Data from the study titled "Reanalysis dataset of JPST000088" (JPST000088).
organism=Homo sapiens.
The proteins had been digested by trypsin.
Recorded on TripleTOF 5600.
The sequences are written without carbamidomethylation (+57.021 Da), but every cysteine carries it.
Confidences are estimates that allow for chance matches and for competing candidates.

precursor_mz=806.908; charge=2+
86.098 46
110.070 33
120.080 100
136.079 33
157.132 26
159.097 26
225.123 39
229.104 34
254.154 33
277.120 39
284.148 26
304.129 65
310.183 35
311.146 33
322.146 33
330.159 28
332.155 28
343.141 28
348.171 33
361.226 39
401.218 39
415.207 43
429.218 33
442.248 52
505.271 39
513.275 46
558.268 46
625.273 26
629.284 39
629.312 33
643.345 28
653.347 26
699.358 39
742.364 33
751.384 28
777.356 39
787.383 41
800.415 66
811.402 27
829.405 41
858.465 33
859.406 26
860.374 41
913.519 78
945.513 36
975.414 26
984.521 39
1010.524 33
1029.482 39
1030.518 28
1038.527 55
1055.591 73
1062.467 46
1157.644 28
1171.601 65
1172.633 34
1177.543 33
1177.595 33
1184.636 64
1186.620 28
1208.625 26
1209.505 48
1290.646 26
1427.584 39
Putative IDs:
  (pyro)-QLGFEAALTWAHSAK (99%)
Molecular formula: C75H109N19O21
Theoretical neutral mass: 1611.8045 Da
Explained intensity: 31%
Cleavages seen: 8 of 14
Neutral mass: 1611.801 Da
Order not fixed by the main ion series: G3-F4, E5-A6, A7-L8, H12-K15
Explained peaks: 86.098 (immonium L/I), 110.070 (immonium H), 120.080 (immonium F), 225.123 (b2), 254.154 (a3), 401.218 (a4), 429.218 (b4), 442.248 (y4), 513.275 (y5), 629.284 (b6), 699.358 (y6), 751.384 (y14(2+)), 800.415 (y7), 984.521 (y9), 1038.527 (y10-NH3), 1171.601 (b11), 1290.646 (b12-H2O)